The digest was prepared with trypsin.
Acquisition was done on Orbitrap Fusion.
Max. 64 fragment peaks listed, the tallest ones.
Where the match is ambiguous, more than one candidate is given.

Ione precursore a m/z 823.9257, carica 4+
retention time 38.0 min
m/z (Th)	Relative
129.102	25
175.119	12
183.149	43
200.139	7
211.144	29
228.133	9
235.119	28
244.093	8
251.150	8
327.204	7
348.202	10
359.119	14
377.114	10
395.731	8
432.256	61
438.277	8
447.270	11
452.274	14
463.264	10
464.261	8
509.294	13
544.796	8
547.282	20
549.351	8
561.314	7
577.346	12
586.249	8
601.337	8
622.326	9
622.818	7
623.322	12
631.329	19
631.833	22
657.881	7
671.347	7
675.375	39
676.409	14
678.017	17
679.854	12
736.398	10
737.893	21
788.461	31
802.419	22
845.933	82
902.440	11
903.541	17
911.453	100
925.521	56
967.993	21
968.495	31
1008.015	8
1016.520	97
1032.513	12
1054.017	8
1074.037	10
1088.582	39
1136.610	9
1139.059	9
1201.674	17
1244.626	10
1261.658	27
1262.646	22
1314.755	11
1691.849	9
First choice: KTPHLVNLNEDPLMSEC(cam)LLYHIKDGVTR - secure, 99%
PTMs: carbamidomethylation on C17 | Calculated monoisotopic mass: 3291.6744 Da | Precursor error: -0.2 ppm | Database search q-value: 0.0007 | Organism: Homo sapiens | Observed mass: 3291.674 Da | Residues the ladder does not order: K1-P3, G25-T27
Ions assigned:
- 175.119: y1
- 432.256: y4
- 547.282: y5
- 675.375: y6
- 788.461: y7
- 925.521: y8
- 463.264: y8++
- 1088.582: y9
- 544.796: y9++
- 1201.674: y10
- 601.337: y10++
- 1314.755: y11
- 657.881: y11++
- 737.893: y12++
- 802.419: y13++
- 845.933: y14++
- 911.453: y15++
- 967.993: y16++
- 1016.520: y17++
- 678.017: y17+++
- 1074.037: y18++
- 327.204: b3
- 464.261: b4
- 577.346: b5
- 676.409: b6
- 395.731: b7++
- 903.541: b8
- 452.274: b8++
- 509.294: b9++
- 1261.658: b11
- 631.329: b11++
- 679.854: b12++
- 736.398: b13++
- 902.440: y15-H2O++
- 1008.015: y17-NH3++
- 1244.626: b11-NH3
- 622.326: b11-H2O++
- 622.818: b11-NH3++
- 671.347: b12-NH3++
- 549.351: a5
- 183.149: int PL-CO
- 200.139: int NL-CO
- 211.144: int PL
- 228.133: int NL
- 235.119: int PH
- 244.093: int NE
- 251.150: int HL
- 348.202: int PHL
- 359.119: int NED
- 377.114: int SEC(cam)
- 447.270: int PHLV
- 561.314: int PHLVN
- 631.833: b11++ 13C
- 968.495: y16++ 13C